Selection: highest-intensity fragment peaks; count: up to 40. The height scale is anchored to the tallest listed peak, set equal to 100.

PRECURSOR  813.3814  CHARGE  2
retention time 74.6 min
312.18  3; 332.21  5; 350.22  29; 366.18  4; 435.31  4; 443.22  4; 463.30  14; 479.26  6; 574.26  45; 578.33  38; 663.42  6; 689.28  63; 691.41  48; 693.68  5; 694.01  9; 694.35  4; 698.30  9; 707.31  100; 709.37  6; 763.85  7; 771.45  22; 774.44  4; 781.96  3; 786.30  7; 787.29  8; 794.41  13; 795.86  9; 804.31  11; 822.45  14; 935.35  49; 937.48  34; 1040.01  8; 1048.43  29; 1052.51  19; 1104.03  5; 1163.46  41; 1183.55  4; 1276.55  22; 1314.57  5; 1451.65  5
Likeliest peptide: VLHLDIMN[Deamidated]DMMHR, 0.99
Elemental formula: C68H112N20O20S3; Error: -2.5 ppm; Cleavages seen: 12 of 12; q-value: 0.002; Measured neutral mass: 1624.748 Da
What each peak is:
mz,ion
312.18,y2
332.21,b3-H2O
350.22,b3
366.18,int HLD
435.31,a4
443.22,y3
463.30,b4
479.26,int LHLD
574.26,y4
578.33,b5
663.42,a6
689.28,y5
691.41,b6
698.30,y11-H2O^2
707.31,y11^2
763.85,y12^2
786.30,y6-H2O
787.29,y6-NH3
804.31,y6
822.45,b7
935.35,y7
937.48,b8
1048.43,y8
1052.51,b9
1163.46,y9
1183.55,b10
1276.55,y10
1451.65,b12

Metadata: Chemoautotrophic acid mine drainage biofilms grown in laboratory bioreactors with (15NH4)2SO4 as nitrogen source; whole-cell protein extract digested and analysed by LC-MS/MS on an LTQ Orbitrap Velos with Orbitrap MS2. Recorded for this sample: organism: acid mine drainage microbial community; material: biofilm; time: time point 0; setting: laboratory bioreactor, 40 °C, aerobic. Proteolysis was carried out with trypsin. Spectra were recorded on LTQ Orbitrap Velos using CID fragmentation.